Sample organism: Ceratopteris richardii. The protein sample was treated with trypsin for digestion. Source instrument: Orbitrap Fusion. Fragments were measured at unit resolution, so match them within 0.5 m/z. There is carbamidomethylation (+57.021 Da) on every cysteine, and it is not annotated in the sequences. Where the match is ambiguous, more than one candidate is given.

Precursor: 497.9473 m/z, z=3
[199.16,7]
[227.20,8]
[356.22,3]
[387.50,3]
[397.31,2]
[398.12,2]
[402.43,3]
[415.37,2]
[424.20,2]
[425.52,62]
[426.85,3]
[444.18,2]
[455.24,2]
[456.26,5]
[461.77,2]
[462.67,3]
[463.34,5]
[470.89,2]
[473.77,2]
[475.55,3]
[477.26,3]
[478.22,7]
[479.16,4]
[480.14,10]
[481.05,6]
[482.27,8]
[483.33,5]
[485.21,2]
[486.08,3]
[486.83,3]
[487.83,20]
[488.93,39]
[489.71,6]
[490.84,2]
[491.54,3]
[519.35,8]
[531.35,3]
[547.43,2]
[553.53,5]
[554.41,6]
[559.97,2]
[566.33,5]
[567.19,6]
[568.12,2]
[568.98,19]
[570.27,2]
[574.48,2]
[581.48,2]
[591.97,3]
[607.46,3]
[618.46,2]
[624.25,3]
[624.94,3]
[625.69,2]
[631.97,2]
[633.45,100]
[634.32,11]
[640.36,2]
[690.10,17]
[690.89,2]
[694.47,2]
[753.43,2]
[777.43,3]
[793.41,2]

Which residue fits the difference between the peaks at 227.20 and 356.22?
The match is glutamate (E): gap 129.02, residue mass 129.04.

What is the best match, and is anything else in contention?
ILEVIENQAAVHR 99%

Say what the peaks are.
y4 (482.27) | y9(2+) (519.35) | y10(2+) (568.98) | y11(2+) (633.45) | y12(2+) (690.10) | b2 (227.20) | b3 (356.22) | a2 (199.16)